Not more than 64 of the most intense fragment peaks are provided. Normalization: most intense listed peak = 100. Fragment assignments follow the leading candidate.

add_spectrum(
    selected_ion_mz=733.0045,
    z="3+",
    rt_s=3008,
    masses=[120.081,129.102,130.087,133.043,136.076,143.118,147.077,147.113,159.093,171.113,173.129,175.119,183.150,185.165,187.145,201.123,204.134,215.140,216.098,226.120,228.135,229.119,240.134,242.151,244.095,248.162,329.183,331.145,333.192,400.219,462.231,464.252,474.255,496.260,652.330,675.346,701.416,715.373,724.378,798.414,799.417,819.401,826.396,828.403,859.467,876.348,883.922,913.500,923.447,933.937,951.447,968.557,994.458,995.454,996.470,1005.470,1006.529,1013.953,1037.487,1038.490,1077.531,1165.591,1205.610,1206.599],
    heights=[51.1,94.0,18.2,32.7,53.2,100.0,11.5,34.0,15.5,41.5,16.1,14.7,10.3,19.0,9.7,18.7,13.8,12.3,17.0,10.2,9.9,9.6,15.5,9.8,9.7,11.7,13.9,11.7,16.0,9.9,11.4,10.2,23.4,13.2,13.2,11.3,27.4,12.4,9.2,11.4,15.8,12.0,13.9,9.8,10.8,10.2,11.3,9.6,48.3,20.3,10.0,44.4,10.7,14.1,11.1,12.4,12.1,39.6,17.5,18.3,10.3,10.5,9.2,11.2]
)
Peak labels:
147.113 → y1 +K
333.192 → y2 +W
496.260 → y3 +Y
826.396 → y6 +GC[Carbamidomethyl]L
923.447 → y7 +P
462.231 → y7++
1037.487 → y8 +N
1165.591 → y9 +K
933.937 → y15++
1013.953 → y16++ +C[Carbamidomethyl]
171.113 → b2 +AV
331.145 → b3 +C[Carbamidomethyl]
129.102 → y1-H2O
130.087 → y1-NH3
143.118 → a2
133.043 → immonium C(cam)
136.076 → immonium Y
159.093 → immonium W
1038.490 → y8 M+1
Suggested sequence: AVC[Carbamidomethyl]TEDQLDKNPGC[Carbamidomethyl]LYWK
How sure: 99%
Modifications: carbamidomethylation on C3 and carbamidomethylation on C14
Elemental formula: C95H145N25O31S2
Precursor mass error: -2.9 ppm
Matched intensity: 49%
Cleavages seen: 9 of 17
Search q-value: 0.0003
Stretches of unproven order: A1-V2, T4-D9, G13-L15

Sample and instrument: Cleaved with trypsin. Which fragmentation method? HCD.